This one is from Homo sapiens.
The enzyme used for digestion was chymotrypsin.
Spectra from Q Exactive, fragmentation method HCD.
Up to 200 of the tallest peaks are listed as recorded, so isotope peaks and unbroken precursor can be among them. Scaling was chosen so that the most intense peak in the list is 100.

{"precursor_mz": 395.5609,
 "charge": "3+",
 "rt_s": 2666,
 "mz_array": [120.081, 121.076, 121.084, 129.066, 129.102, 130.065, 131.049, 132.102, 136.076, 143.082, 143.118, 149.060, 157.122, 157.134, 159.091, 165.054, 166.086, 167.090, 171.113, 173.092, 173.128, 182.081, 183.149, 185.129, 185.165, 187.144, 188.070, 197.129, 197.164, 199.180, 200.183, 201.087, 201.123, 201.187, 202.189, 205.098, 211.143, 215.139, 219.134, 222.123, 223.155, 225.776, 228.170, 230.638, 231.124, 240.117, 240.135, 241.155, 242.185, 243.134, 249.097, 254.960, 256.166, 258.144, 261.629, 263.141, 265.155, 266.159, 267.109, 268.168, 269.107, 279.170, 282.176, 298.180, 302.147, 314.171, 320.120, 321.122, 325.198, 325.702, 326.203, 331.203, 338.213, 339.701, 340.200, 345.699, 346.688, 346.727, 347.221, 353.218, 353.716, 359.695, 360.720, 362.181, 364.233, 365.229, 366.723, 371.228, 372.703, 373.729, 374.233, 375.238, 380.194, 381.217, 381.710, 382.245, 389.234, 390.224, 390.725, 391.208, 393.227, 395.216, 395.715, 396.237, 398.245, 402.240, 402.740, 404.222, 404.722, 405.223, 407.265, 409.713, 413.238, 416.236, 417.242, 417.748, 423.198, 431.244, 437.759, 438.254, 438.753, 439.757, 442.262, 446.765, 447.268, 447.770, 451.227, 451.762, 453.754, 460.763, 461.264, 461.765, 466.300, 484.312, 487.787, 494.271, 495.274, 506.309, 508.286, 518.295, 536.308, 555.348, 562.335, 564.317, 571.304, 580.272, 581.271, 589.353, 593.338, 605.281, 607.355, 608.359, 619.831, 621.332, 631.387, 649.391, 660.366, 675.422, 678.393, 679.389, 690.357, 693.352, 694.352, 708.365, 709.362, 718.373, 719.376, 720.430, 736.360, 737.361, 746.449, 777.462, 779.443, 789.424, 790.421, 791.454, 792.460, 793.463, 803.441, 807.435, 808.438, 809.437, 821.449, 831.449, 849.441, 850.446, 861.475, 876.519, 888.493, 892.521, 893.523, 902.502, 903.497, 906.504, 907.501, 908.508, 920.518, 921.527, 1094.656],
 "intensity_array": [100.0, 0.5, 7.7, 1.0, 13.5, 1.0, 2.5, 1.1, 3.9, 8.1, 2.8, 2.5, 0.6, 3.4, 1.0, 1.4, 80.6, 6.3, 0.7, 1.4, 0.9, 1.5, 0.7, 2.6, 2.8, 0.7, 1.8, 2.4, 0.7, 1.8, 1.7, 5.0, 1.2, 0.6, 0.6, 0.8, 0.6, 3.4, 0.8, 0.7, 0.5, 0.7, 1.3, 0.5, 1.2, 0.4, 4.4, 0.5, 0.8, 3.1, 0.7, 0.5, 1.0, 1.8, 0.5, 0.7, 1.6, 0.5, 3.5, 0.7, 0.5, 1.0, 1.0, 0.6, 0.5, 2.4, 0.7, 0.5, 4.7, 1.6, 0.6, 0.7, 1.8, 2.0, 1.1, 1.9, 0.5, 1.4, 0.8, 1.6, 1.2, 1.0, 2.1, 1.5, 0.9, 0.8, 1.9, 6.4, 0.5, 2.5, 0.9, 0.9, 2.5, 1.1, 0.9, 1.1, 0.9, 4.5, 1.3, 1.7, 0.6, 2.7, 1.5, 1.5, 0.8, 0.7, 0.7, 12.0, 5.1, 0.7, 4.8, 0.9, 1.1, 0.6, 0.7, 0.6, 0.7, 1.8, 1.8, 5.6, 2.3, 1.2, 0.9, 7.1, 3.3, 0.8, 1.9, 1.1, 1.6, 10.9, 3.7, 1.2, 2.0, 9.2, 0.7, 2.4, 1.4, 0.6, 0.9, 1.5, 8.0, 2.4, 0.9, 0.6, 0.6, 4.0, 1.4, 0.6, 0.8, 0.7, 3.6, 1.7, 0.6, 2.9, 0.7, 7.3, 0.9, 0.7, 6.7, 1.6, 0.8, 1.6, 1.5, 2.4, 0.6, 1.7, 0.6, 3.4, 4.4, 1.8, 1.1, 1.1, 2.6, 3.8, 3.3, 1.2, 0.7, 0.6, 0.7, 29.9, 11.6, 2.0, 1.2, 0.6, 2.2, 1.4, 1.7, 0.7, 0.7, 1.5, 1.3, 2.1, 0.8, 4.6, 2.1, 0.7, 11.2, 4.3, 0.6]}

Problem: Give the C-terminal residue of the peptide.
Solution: Phenylalanine, F.

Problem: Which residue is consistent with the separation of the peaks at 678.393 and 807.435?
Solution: Peak-to-peak difference 129.042; matches glutamate (E), residue mass 129.043.

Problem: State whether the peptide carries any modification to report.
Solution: None to report.

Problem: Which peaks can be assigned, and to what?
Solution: 120.08 is immonium F, 166.09 is y1, 807.44 is b7, 404.22 is b7(2+), 808.44 is b7 M+1, 920.52 is b8, 460.76 is b8(2+), 121.08 is immonium F M+1, 678.39 is b6, 167.09 is y1 M+1, 404.72 is b7(2+) M+1, 201.09 is internal AE, 921.53 is b8 M+1, 789.42 is b7-H2O, 461.26 is b8(2+) M+1, 607.36 is b5, 267.11 is internal HE, 215.14 is internal EL-CO, 157.13 is internal LA-CO, 790.42 is b7-H2O M+1, 243.13 is internal EL, 185.13 is internal LA, 779.44 is a7, 380.19 is internal HEL, 314.17 is internal ELA, 494.27 is b4, 902.50 is b8-H2O, 339.70 is b6(2+), 809.44 is b7 M+2, 451.23 is internal HELA, 608.36 is b5 M+1, 265.16 is y2, 362.18 is internal HEL-H2O, 892.52 is a8, 495.27 is b4 M+1, 173.09 is internal AE-CO, 228.17 is b2, 893.52 is a8 M+1, 461.77 is b8(2+) M+2, 340.20 is b6(2+) M+1, 413.24 is internal AEIV, 451.76 is b8-H2O(2+), 508.29 is internal KHEL, 347.22 is b3-H2O, 903.50 is b8-H2O M+1, 365.23 is b3, 249.10 is internal HE-H2O, 405.22 is b7(2+) M+2, 211.14 is b2-NH3, 266.16 is internal KH

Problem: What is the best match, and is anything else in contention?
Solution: VKHELAEIVF - 99%